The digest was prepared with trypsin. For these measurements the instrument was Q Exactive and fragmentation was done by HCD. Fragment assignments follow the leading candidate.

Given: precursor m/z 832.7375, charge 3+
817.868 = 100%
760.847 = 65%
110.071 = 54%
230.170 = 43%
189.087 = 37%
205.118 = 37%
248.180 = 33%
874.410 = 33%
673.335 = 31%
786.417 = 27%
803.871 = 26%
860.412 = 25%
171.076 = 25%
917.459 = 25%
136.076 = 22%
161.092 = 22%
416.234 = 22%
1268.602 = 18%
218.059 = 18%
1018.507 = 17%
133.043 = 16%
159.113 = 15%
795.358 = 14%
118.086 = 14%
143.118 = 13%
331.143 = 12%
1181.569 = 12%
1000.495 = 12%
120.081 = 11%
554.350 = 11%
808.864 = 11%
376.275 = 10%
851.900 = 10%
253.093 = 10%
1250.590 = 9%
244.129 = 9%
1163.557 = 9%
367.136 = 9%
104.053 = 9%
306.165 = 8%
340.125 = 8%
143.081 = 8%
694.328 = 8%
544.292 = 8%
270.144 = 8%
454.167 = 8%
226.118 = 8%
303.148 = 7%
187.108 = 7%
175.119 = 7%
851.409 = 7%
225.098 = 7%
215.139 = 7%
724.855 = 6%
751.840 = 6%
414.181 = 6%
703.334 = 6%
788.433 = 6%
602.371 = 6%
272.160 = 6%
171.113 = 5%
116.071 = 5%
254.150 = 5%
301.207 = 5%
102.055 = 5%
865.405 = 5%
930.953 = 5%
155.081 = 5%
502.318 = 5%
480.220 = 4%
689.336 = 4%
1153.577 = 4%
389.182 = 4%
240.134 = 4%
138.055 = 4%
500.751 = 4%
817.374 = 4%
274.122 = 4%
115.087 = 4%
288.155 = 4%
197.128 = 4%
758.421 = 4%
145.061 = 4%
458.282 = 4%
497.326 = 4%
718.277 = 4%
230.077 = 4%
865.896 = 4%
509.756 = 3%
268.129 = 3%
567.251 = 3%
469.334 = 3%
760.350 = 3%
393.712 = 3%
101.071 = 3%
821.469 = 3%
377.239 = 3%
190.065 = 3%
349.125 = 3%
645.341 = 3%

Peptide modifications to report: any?
Yes, this peptide carries a TMT 6/10/11-plex tag on the N-terminus and carbamidomethylation on C15.

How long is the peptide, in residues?
20 residues long.

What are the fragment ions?
118.086 (y1), 205.118 (y2), 306.165 (y3), 301.207 (b1), 416.234 (b2), 544.292 (b3), 673.335 (b4), 786.417 (b5), 917.459 (b6), 1018.507 (b7), 1181.569 (b8), 1268.602 (b9), 703.334 (b10++), 760.847 (b11++), 817.868 (b12++), 874.410 (b13++), 930.953 (b14++), 187.108 (y2-H2O), 288.155 (y3-H2O), 1000.495 (b7-H2O), 1163.557 (b8-H2O), 1250.590 (b9-H2O), 694.328 (b10-H2O++), 751.840 (b11-H2O++), 808.864 (b12-H2O++), 865.405 (b13-H2O++), 865.896 (b13-NH3++), 645.341 (a4), 758.421 (a5), 1153.577 (a8), 143.118 (int GI-CO), 161.092 (int TS-CO), 171.076 (int TS-H2O), 171.113 (int GI), 189.087 (int TS), 190.065 (int C[Carbamidomethyl]G-CO), 197.128 (int IT-H2O), 215.139 (int IT), 218.059 (int C[Carbamidomethyl]G), 225.098 (int SH), 230.077 (int DN), 253.093 (int HD), 254.150 (int GIT-H2O), 272.160 (int GIT), 274.122 (int IC[Carbamidomethyl]), 331.143 (int IC[Carbamidomethyl]G), 340.125 (int SHD), 367.136 (int HDN), 454.167 (int SHDN), 480.220 (int HDNI), 101.071 (imm(Q)), 102.055 (imm(E)), 104.053 (imm(M)), 110.071 (imm(H)), 133.043 (imm(C(cam))), 136.076 (imm(Y)), 230.170 (cleaved tag)

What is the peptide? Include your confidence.
[TMT6plex]-ADQELMTYSHDNIIC[Carbamidomethyl]GITSV
Estimated confidence: 99%

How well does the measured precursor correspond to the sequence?
theoretical_mz=832.7364; error=+1.3 ppm.

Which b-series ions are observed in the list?
b1, b2, b3, b4, b5, b6, b7, b8, b9, b10, b11, b12, b13 and b14.

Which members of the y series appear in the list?
y1, y2 and y3.